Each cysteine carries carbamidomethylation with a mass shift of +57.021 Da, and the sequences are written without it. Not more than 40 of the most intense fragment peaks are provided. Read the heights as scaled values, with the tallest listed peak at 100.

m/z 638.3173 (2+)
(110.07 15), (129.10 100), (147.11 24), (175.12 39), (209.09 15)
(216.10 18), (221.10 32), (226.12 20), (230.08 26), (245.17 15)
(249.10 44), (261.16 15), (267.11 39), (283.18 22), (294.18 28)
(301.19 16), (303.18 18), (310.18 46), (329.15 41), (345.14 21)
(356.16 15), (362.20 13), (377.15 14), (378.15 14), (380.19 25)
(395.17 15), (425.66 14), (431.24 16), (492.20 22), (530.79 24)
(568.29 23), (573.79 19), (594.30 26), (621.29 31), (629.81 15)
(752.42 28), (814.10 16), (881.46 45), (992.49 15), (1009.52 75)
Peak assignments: {"175.12": "y1+ +R", "303.18": "y2+ +Q", "431.24": "y3+ +Q", "568.29": "y4+ +H", "752.42": "y6+ +AL", "881.46": "y7+ +E", "1009.52": "y8+ +Q", "573.79": "y9++ +H", "267.11": "b2+ +EH", "395.17": "b3+ +Q", "992.49": "y8-NH3+", "249.10": "b2-H2O+", "377.15": "b3-H2O+", "378.15": "b3-NH3+", "629.81": "prec-NH3++", "329.15": "internal QEA", "110.07": "immonium H"}
Match: EHQEALHQQR
Posterior probability: 0.90
Modifications: none | Elemental formula: C52H82N20O18 | Calculated monoisotopic mass: 1274.6116 Da | Precursor error: +6.6 ppm | Share of listed intensity explained: 45% | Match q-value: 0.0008 | From protein: Golgi integral membrane protein 4 (GOLIM4, O00461) | Protein's organism: Homo sapiens | Precursor neutral mass: 1274.620 Da

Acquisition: Origin (species): Homo sapiens. Proteins were subjected to digestion with trypsin. Acquired on Orbitrap Fusion Lumos with HCD.